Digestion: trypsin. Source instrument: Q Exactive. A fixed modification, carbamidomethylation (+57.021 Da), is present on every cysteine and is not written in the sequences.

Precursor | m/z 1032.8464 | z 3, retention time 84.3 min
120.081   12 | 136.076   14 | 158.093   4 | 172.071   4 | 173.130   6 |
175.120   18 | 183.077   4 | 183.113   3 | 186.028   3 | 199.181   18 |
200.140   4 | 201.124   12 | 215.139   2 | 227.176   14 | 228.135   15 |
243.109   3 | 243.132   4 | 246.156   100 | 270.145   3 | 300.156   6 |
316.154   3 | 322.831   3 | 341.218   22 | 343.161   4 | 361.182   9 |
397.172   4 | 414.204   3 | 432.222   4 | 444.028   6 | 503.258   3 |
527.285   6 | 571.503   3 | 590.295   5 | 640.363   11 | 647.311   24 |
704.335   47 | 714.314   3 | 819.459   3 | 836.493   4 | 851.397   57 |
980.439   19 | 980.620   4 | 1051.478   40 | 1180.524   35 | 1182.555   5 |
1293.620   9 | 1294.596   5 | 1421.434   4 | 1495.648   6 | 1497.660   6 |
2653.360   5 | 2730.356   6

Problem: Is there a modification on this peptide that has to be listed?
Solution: No, none.

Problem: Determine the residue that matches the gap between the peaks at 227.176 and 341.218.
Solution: For a gap of 114.042, the match is asparagine (N), with residue mass 114.043.

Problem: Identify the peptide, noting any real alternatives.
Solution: {"IINLDALTYAGNAASLSDIEAEFGGSAADAR": "very high"}

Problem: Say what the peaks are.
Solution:
| m/z | ion |
|---|---|
| 246.156 | y2 |
| 851.397 | y9 |
| 704.335 | y8 |
| 1051.478 | y11 |
| 1180.524 | y12 |
| 647.311 | y7 |
| 341.218 | b3 |
| 980.439 | y10 |
| 175.120 | y1 |
| 199.181 | a2 |
| 228.135 | internal-IN |
| 136.076 | Y immonium |
| 227.176 | b2 |
| 120.081 | F immonium |
| 201.124 | internal-SL |
| 640.363 | b6 |
| 361.182 | y3 |
| 1293.620 | y13 |
| 173.130 | internal-SL-CO |
| 300.156 | internal-LDA |
| 1495.648 | y15 |
| 590.295 | y6 |
| 432.222 | y4 |
| 200.140 | internal-IN-CO |
| 343.161 | internal-NLD |
| 836.493 | b8-H2O |
| 243.132 | internal-IE |
| 158.093 | y1-NH3 |
| 172.071 | internal-GN |
| 503.258 | y5 |
| 243.109 | internal-AGN |
| 414.204 | y4-H2O |
| 183.113 | internal-SL-H2O |
| 215.139 | internal-LT |

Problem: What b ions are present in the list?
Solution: b2, b3 and b6.

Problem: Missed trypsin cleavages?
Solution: Missed cleavages: none.

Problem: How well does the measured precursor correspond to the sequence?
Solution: That is an error of +4.1 ppm, since the calculated m/z is 1032.8422.